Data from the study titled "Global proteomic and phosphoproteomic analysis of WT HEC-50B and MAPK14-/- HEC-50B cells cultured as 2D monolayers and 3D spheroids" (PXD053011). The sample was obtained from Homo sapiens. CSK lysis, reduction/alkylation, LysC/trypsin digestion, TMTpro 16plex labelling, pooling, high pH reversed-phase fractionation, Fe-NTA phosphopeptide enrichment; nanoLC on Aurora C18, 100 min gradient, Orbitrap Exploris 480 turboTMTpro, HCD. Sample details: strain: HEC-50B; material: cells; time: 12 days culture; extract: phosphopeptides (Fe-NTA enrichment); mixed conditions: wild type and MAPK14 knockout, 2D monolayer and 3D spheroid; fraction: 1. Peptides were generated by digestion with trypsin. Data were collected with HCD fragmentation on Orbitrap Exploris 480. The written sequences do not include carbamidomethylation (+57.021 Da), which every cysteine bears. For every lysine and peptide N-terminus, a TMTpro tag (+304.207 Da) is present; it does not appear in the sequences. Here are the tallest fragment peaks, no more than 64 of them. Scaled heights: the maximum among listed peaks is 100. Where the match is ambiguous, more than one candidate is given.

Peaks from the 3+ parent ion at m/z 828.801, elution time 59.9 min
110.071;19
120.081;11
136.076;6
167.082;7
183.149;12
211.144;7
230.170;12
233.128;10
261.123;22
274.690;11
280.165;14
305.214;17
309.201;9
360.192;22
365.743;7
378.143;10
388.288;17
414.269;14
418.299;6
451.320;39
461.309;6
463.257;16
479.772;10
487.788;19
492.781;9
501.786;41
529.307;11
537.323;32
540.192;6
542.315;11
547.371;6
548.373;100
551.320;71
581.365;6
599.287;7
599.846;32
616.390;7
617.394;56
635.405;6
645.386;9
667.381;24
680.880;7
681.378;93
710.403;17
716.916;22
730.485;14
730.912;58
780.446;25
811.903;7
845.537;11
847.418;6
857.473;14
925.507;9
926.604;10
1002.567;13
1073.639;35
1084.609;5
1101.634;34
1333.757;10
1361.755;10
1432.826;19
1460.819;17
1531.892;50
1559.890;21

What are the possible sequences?
RSPQQTVPYVVPLS(+79.97)PK, 99%

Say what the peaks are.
{"y2": 548.373, "b9++": 681.378, "b7++": 551.320, "b10++": 730.912, "a11": 1531.892, "b6++": 501.786, "y1": 451.320, "a7": 1073.639, "b7": 1101.634, "b8++": 599.846, "b11++": 780.446, "int(VPY)": 360.192, "int(PY)": 261.123, "b11": 1559.890, "a10": 1432.826, "cleaved tag": 305.214, "b10": 1460.819, "y5++": 463.257, "y5-H3PO4++": 414.269, "y4-H3PO4": 730.485, "b6": 1002.567, "int(PL-CO)": 183.149, "b7-H2O++": 542.315, "y2++": 274.690, "a9": 1333.757, "b9": 1361.755, "int(PY-CO)": 233.128, "y6-H3PO4": 926.604, "int(PLS(+79.97))": 378.143, "y5": 925.507, "y3-H3PO4++": 309.201, "b6-H2O++": 492.781, "int(PL)": 211.144, "y4-H3PO4++": 365.743, "Y immonium": 136.076, "b7-NH3": 1084.609}

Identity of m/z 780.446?
The ion b11++ accounts for m/z 780.446: the first 11 residues (RSPQQTVPYVV), charge 2+.

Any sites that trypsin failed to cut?
The number of missed sites is 1: after R1.

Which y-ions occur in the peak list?
y1, y2 and y5.

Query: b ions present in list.
b6, b7, b8, b9, b10 and b11.